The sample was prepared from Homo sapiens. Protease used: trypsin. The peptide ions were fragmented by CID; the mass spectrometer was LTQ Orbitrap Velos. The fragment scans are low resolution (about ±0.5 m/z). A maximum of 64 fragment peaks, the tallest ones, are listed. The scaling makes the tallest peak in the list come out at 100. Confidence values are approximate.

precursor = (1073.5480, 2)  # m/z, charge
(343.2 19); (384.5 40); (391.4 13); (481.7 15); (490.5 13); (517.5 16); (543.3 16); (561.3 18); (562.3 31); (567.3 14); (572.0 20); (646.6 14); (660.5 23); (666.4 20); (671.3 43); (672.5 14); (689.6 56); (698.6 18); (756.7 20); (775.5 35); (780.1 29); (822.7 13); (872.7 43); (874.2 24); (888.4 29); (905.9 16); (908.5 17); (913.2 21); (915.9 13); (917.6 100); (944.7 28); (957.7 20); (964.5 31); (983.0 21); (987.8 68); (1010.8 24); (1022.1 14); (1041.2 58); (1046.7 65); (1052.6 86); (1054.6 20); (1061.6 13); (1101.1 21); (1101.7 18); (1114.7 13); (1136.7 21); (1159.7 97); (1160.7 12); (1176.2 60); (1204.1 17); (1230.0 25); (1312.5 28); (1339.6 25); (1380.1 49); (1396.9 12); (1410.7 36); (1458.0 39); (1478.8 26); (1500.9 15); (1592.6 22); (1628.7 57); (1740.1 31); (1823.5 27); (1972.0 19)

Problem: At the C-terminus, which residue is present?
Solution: R, that is, arginine.

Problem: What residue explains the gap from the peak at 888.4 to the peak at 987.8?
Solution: Subtraction gives 99.4, which matches the residue mass of valine (V) (99.1).

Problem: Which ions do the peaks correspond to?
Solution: y5 = 561.3; y6 +Q = 689.6; y8 +DL = 917.6; y9 +E = 1046.7; y10 +L = 1159.7; y13 +ELV = 1500.9; y14 +Q = 1628.7; y16²⁺ +PV = 913.2; b6 = 646.6; b7 +E = 775.5; b8 +L = 888.4; b9 +V = 987.8; b11 +LE = 1230.0; b13 +DL = 1458.0; b18 = 1972.0; y5-H2O = 543.3; b16-H2O = 1740.1; a4 = 391.4; a5 = 490.5; y10 13C = 1160.7

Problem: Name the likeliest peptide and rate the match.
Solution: (-17.03)-QPIPVQELVLEDLQDGDVR
Estimated probability: 0.99

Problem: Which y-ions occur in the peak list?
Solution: y5, y6, y8, y9, y10, y13, y14 and y16.

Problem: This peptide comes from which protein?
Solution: Neuroepithelial cell-transforming gene 1 protein (NET1, Q7Z628), residues 429 to 447.

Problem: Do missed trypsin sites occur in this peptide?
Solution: None were missed.

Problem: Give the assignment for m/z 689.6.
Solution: m/z 689.6 represents y6, namely the last 6 residues (QDGDVR), charge 1+.